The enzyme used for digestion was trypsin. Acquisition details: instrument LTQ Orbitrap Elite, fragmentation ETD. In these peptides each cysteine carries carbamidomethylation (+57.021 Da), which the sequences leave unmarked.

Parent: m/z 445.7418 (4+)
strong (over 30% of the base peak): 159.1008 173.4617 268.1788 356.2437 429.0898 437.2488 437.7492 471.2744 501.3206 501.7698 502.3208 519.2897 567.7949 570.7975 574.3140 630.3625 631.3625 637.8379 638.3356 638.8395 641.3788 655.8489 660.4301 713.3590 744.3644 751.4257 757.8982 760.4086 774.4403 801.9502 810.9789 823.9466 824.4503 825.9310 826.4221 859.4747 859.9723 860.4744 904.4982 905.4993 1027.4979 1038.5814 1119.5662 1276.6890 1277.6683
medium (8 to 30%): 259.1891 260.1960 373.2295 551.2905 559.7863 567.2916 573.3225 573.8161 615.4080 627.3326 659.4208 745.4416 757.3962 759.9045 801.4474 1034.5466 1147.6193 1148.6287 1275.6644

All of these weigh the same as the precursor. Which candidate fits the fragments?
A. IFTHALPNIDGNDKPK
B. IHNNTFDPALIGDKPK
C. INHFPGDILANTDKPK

B, namely IHNNTFDPALIGDKPK. Totals of matched c and z ions: 5 for A, 12 for B and 6 for C.

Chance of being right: 99%
Fragment annotation: {"268.1788": "c2", "356.2437": "z3", "471.2744": "z4", "519.2897": "z10++", "570.7975": "c10++", "627.3326": "c11++", "641.3788": "z6", "655.8489": "c12++", "713.3590": "c13++", "757.3962": "z14++", "757.8982": "z14++ iso1", "825.9310": "c15++", "1027.4979": "c9", "1038.5814": "z10+H"}